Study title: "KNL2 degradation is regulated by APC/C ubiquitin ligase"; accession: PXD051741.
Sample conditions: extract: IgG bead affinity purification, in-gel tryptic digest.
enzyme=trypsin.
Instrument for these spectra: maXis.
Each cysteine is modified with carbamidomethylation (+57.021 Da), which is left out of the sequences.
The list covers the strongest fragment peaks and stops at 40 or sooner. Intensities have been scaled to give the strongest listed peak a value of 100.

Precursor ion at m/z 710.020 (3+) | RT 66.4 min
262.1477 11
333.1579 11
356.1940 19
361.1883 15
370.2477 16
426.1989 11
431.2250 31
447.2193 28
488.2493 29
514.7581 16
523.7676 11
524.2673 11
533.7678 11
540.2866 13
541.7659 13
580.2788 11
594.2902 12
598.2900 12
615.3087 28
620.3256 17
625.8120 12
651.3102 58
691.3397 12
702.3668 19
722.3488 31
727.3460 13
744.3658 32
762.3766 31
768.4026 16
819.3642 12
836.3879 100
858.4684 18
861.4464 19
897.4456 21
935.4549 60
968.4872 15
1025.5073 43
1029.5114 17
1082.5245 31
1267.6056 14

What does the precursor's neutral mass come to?
2127.038 Da, from (m/z − 1.00728) × 3.

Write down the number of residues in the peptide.
A total of 20 residues.

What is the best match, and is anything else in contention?
QNLSATFVNAFVNAGFGQDK
P(correct): 99%

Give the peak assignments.
333.1579 → internal-NAF
356.1940 → b3
361.1883 → internal-FVN
426.1989 → b4-NH3
447.2193 → y4
541.7659 → y10++
594.2902 → y5
615.3087 → b6
651.3102 → y6
722.3488 → y7
744.3658 → b7-H2O
762.3766 → b7
819.3642 → y8-NH3
836.3879 → y8
861.4464 → b8
935.4549 → y9
1082.5245 → y10
1267.6056 → y12

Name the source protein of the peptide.
26S proteasome non-ATPase regulatory subunit 2 homolog B (RPN1B, Q6XJG8), residues 368 to 387 (not unique: other genes encoding it, 2).

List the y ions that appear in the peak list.
y4, y5, y6, y7, y8, y9, y10 and y12.